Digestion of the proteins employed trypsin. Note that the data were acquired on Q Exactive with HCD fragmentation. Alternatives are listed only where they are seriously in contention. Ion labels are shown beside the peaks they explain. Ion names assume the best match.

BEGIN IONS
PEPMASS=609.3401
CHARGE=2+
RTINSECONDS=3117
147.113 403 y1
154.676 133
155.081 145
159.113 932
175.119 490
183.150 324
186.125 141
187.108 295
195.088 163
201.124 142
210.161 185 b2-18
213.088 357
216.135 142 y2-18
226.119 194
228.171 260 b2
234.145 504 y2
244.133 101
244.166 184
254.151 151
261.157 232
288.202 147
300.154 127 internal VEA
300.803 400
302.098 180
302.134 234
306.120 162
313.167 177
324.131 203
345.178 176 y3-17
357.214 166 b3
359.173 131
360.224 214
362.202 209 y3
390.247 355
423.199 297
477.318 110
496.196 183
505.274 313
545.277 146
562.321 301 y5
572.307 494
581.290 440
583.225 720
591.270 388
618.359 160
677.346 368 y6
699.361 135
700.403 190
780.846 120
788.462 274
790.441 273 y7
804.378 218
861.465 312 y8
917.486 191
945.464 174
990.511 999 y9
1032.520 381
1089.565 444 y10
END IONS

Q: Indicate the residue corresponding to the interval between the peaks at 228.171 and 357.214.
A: Taking the difference yields 129.043, in agreement with glutamate (E), residue mass 129.043.

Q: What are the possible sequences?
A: KVEALDSLQSK
Est. probability: 0.99
Apparently also in the isolation window: SVDEGLLDSKR [z=2] - y1 175.119, b2 187.108, b3 302.134, y3 390.247, y4 505.274, y5 618.359, y7 788.462